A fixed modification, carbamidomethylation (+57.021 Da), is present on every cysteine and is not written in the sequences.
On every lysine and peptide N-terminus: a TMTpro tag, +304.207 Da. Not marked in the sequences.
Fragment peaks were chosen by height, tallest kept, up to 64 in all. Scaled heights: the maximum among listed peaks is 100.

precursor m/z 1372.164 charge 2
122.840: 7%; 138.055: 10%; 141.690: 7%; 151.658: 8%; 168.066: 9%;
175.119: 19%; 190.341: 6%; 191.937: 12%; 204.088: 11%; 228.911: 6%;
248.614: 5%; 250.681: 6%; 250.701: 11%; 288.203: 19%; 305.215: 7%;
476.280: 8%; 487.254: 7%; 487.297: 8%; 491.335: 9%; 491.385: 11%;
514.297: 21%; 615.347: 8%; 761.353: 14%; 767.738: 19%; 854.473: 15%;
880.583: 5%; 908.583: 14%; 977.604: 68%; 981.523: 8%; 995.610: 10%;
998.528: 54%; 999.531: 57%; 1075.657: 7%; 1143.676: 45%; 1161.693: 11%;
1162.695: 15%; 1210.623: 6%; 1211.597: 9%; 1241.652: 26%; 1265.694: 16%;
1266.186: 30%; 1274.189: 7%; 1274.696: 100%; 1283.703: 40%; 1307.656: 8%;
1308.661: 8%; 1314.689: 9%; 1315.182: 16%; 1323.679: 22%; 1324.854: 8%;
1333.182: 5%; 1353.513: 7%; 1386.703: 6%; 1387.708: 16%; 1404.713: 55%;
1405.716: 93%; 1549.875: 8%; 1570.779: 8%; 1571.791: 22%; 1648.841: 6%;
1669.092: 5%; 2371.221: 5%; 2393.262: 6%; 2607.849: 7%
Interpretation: GNKS(+79.97)PS(+79.97)PPPDGSPAATPEIR - secure
Mods: phosphorylation on S4 and phosphorylation on S6
Calculated mass: 2742.3276 Da
Cleavages seen: 10 of 19
Precursor neutral mass: 2742.313 Da
Order not shown by the fragments: G1-N2, S4-S6, P8-D10, G11-S12, P13-A15, P17-E18
Annotation: {"175.119": "y1", "288.203": "y2", "305.215": "whole tag", "476.280": "b2", "514.297": "y4", "615.347": "y5", "854.473": "y8", "880.583": "a3", "908.583": "b3", "977.604": "b4-H3PO4", "998.528": "y10", "999.531": "y10 M+1", "1241.652": "b6-H3PO4", "1307.656": "y13", "1308.661": "y13 M+1", "1386.703": "y14-H2O", "1404.713": "y14", "1405.716": "y14 M+1", "1570.779": "y16-H3PO4"}

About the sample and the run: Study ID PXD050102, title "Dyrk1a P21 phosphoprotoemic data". The sample material stems from Mus musculus. The sample: material: whole brain; time: postnatal day 21; extract: phosphopeptide immunoaffinity enrichment. The proteins had been digested by trypsin. Instrument: Orbitrap Fusion (fragmentation by HCD).